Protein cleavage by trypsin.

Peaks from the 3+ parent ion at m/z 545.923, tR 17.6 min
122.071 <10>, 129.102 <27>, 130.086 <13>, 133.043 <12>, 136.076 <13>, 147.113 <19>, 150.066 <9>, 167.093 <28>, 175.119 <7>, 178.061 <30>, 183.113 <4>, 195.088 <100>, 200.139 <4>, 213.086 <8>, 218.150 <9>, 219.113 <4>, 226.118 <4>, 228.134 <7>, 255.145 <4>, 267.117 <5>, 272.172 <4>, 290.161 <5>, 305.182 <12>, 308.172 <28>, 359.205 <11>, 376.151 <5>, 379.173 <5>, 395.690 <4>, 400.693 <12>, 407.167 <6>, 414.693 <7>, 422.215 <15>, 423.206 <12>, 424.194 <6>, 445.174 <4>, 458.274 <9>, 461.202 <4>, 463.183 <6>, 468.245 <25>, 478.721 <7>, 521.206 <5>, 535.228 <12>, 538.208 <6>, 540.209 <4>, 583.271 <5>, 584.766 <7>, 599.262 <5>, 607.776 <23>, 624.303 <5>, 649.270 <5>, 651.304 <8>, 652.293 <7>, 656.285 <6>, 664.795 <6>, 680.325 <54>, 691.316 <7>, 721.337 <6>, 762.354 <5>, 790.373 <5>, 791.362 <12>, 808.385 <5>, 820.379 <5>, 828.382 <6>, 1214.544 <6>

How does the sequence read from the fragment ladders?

The 3+ precursor at m/z 545.923 corresponds to a neutral mass of 1634.747 Da.

y series, C-terminal end first, starting from the mass of water plus a proton (19.018):
y1 147.113: +128.095 = K
y2 218.150: +71.037 = A
y3 305.182: +87.032 = S
y4 468.245: +163.063 = Y
y5 583.271: +115.026 = D
y6 680.325: +97.054 = P
y7 808.385: +128.060 = Q
y 1214.544: +406.159 = residues left unassigned
From the last y ion to the whole peptide (MH+): 421.21 = residues left unassigned

b series, N-terminal end first, starting from the mass of a proton (1.007):
b2 195.088: +194.081 = possibly G + H
b3 308.172: +113.084 = L/I
b4 422.215: +114.043 = N
b 691.316: +269.101 = residues left unassigned
b 828.382: +137.066 = H

Together the steps give [gap 194.081]LN[gap 269.101]HQPDYSAK, with each open stretch written as its mass. Mass does not tell L from I, so L stands for either.

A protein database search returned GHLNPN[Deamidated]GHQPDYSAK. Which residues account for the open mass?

- GH: calculated 194.080, observed 194.081
- PN[Deamidated]G: calculated 269.101, observed 269.101
Whole peptide: calculated 1634.744 Da, measured 1634.747.

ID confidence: 0.95
What each peak is: y(1)-18 (129.102) | y(1)-17 (130.086) | immonium Y (136.076) | y(1) (147.113) | a(2) (167.093) | b(2) (195.088) | y(2)-18 (200.139) | int PN[Deamidated] (213.086) | y(2) (218.150) | int QP (226.118) | int LN (228.134) | b(3)-18 (290.161) | y(3) (305.182) | b(3) (308.172) | int PDY (376.151) | y(7)-18^2+ (395.690) | int PN[Deamidated]GH (407.167) | b(8)^2+ (414.693) | b(4) (422.215) | int PDYS (463.183) | y(4) (468.245) | b(9)^2+ (478.721) | int PN[Deamidated]GHQ (535.228) | y(5) (583.271) | b(11)^2+ (584.766) | y(11)-17^2+ (599.262) | y(11)^2+ (607.776) | y(12)-17^2+ (656.285) | y(12)^2+ (664.795) | y(6) (680.325) | b(7) (691.316) | y(13)^2+ (721.337) | y(7)-18 (790.373) | y(7)-17 (791.362) | y(7) (808.385) | b(8) (828.382) | y(11) (1214.544)